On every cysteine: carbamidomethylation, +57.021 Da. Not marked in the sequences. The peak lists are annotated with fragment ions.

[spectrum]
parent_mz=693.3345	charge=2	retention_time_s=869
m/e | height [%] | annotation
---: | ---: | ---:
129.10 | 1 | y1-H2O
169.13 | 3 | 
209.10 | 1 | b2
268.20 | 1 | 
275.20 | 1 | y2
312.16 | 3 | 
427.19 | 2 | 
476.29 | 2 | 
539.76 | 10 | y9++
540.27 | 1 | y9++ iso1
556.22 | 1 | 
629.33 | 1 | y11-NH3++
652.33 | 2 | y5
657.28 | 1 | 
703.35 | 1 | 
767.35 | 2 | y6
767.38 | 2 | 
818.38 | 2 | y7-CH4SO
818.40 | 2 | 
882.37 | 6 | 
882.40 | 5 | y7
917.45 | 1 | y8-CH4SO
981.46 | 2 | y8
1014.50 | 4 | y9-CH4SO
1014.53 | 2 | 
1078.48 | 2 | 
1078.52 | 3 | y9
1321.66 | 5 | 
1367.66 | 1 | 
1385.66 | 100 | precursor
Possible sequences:
1) (pyro)-QPVPVDDETM(ox)KK	0.99
Modified residues: cyclisation to pyroglutamate on the N-terminus and oxidation on M10 | Chemical formula: C59H96N14O22S | Calculated monoisotopic mass: 1384.6544 Da | Mass error: +0.0 ppm | Matched intensity: 80% | Backbone bonds with an ion: 7 of 11 | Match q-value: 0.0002

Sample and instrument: The digest was prepared with trypsin. What were the spectra measured on? TripleTOF 5600.